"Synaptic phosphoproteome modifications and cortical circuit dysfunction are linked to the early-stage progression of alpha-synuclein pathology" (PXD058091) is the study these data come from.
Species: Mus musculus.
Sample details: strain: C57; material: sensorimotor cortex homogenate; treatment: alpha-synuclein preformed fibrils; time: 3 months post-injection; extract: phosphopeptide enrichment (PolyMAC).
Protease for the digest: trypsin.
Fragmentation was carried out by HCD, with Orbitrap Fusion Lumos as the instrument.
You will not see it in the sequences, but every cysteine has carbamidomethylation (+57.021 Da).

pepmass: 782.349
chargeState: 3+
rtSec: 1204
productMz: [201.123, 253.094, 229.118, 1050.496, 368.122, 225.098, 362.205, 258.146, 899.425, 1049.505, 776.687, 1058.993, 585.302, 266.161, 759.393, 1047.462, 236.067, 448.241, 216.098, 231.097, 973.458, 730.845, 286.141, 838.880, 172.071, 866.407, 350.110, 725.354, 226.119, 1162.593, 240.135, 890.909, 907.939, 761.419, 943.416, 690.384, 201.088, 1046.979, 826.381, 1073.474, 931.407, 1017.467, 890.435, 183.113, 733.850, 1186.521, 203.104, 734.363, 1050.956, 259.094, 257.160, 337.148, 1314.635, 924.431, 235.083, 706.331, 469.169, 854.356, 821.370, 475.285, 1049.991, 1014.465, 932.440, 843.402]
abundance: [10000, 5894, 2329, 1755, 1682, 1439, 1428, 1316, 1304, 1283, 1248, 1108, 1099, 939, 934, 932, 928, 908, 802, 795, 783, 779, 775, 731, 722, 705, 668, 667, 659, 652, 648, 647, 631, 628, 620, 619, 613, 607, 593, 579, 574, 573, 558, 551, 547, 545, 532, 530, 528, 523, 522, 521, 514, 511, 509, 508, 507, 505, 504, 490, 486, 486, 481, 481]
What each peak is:
* 362.205 = y3 +SQK
* 475.285 = y4 +L
* 690.384 = y6 +SQ
* 761.419 = y7 +A
* 1049.505 = y9 +CQ
* 1162.593 = y10 +L
* 1046.979 = y18++
* 253.094 = b2 +DH
* 368.122 = b3 +D
* 469.169 = b4 +T
* 257.160 = y2-H2O
* 258.146 = y2-NH3
* 350.110 = b3-H2O
* 225.098 = a2
Best hit: DHDTTTNTCHLCQASQLSQK
Posterior probability: 90%
Elemental formula: C92H149N31O37S2; Monoisotopic mass: 2344.0172 Da; Share of listed intensity explained: 28%; Bonds covered: 9 of 19; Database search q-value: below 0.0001; Taxon: Mus musculus